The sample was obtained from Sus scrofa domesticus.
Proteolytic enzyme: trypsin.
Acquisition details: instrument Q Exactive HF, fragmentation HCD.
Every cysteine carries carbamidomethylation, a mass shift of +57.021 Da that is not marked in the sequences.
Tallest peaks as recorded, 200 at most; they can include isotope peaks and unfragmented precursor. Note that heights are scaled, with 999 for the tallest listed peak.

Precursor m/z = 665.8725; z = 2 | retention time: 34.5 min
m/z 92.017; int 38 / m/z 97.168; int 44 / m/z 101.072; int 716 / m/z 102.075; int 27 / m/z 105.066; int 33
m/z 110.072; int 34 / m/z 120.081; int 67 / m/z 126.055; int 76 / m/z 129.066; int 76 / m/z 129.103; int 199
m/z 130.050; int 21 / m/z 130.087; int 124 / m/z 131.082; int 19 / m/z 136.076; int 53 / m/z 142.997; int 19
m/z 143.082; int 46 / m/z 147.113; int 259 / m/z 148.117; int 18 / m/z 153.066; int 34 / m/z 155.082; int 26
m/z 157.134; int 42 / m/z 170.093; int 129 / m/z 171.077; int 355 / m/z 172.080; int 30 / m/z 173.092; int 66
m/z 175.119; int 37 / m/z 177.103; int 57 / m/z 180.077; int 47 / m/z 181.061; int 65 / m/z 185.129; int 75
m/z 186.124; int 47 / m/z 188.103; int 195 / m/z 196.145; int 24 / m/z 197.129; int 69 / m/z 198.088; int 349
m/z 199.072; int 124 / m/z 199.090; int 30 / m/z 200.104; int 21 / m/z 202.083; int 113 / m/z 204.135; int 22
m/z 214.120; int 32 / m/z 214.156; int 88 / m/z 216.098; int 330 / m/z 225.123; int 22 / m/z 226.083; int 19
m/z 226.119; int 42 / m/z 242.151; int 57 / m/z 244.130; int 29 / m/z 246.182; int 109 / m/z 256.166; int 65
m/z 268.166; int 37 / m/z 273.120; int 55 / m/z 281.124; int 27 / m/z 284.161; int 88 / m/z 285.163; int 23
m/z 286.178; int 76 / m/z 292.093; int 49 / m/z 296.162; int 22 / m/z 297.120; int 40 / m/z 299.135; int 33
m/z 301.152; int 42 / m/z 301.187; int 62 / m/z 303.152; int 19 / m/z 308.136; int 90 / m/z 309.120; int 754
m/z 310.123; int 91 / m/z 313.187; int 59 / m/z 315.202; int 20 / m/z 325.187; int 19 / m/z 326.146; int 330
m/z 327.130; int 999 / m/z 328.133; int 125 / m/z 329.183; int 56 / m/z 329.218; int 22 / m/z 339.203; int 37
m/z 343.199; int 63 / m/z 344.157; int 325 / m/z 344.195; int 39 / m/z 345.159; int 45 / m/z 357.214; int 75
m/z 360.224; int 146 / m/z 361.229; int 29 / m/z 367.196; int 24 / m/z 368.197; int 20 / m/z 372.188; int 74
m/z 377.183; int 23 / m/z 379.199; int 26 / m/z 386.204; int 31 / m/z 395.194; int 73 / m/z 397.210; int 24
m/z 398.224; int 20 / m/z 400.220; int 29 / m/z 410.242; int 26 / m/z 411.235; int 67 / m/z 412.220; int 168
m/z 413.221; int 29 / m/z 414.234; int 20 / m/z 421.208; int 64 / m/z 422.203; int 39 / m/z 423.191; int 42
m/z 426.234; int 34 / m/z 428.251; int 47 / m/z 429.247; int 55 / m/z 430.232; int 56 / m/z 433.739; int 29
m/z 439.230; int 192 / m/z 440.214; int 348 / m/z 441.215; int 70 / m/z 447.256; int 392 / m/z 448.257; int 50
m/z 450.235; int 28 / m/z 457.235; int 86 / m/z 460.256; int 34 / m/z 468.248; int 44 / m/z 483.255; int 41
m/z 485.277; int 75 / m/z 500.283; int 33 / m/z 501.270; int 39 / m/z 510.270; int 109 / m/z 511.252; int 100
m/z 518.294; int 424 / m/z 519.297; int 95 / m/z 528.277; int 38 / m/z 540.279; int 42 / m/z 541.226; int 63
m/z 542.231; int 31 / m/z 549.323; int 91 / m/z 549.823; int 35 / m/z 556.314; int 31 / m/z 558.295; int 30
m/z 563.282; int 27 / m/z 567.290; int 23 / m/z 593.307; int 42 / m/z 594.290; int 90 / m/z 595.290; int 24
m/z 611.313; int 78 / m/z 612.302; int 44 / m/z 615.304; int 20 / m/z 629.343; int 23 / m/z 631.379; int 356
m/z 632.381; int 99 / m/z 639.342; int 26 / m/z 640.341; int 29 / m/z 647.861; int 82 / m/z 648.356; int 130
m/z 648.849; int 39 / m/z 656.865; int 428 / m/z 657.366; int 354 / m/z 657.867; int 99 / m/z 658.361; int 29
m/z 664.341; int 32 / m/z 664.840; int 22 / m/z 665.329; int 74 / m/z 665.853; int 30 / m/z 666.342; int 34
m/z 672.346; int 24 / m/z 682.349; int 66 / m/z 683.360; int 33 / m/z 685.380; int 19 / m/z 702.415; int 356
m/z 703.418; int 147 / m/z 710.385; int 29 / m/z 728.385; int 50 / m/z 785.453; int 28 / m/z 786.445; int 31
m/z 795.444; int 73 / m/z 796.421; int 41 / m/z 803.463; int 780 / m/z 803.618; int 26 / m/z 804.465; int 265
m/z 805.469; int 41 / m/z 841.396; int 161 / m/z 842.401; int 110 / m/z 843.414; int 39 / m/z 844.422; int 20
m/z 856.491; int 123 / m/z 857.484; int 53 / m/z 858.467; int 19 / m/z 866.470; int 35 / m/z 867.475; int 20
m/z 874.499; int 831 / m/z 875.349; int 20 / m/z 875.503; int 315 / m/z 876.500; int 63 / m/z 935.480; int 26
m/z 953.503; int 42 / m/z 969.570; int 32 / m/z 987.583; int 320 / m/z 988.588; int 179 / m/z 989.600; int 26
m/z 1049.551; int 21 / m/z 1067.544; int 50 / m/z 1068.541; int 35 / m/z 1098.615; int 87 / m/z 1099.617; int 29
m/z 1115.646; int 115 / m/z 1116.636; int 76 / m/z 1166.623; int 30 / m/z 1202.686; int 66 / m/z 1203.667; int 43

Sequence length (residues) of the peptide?
13 residues in total.

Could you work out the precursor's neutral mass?
The m/z less the proton mass (1.00728), all multiplied by 2, is 1329.730 Da.

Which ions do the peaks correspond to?
147.11	y1
246.18	y2
360.22	y3
447.26	y4
518.29	y5
631.38	y6
702.42	y7
803.46	y8
874.50	y9
987.58	y10
1115.65	y11
1202.69	y12
216.10	b2
344.16	b3
528.28	b5
129.10	y1-H2O
130.09	y1-NH3
343.20	y3-NH3
429.25	y4-H2O
430.23	y4-NH3
500.28	y5-H2O
501.27	y5-NH3
785.45	y8-H2O
786.45	y8-NH3
856.49	y9-H2O
969.57	y10-H2O
1098.62	y11-NH3
549.32	y11-H2O++
198.09	b2-H2O
199.07	b2-NH3
326.15	b3-H2O
327.13	b3-NH3
439.23	b4-H2O
440.21	b4-NH3
510.27	b5-H2O
511.25	b5-NH3
611.31	b6-H2O
612.30	b6-NH3
682.35	b7-H2O
795.44	b8-H2O
796.42	b8-NH3
866.47	b9-H2O
953.50	b10-H2O
1067.54	b11-H2O
1166.62	b12-H2O
101.07	a1
188.10	a2
656.87	precursor-H2O++
155.08	internal AT-H2O
157.13	internal LA-CO
173.09	internal AT
185.13	internal LA
186.12	internal NV-CO
202.08	internal SN
214.12	internal NV
214.16	internal QL-CO
226.12	internal ATA-H2O
242.15	internal QL
244.13	internal ATA
256.17	internal ALA
268.17	internal LAT-H2O
273.12	internal ASN
286.18	internal LAT
301.15	internal SNV
313.19	internal QLA
329.18	internal SQL
357.21	internal LATA
372.19	internal ASNV
386.20	internal LASN
400.22	internal SQLA
414.23	internal QLAT
102.08	a1 iso1
148.12	y1 iso1
199.09	b2-H2O iso1
328.13	b3-NH3 iso1
345.16	b3 iso1
361.23	y3 iso1
441.22	b4-NH3 iso1
448.26	y4 iso1
519.30	y5 iso1
549.82	y11-H2O++ iso1
632.38	y6 iso1
657.37	precursor-H2O++ iso1
657.87	precursor-H2O++ iso2
703.42	y7 iso1
804.47	y8 iso1
805.47	y8 iso2
867.48	b9-H2O iso1
875.50	y9 iso1
876.50	y9 iso2
988.59	y10 iso1
989.60	y10 iso2
1068.54	b11-H2O iso1
1099.62	y11-NH3 iso1

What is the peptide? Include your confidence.
QSQLATALASNVK
Match confidence: confident
Other candidates: nothing close

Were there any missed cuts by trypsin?
None present.

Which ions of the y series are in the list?
y1, y2, y3, y4, y5, y6, y7, y8, y9, y10, y11 and y12.

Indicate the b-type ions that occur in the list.
b2, b3 and b5.

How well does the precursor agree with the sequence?
The computed m/z is 665.8699; the error is therefore +3.9 ppm.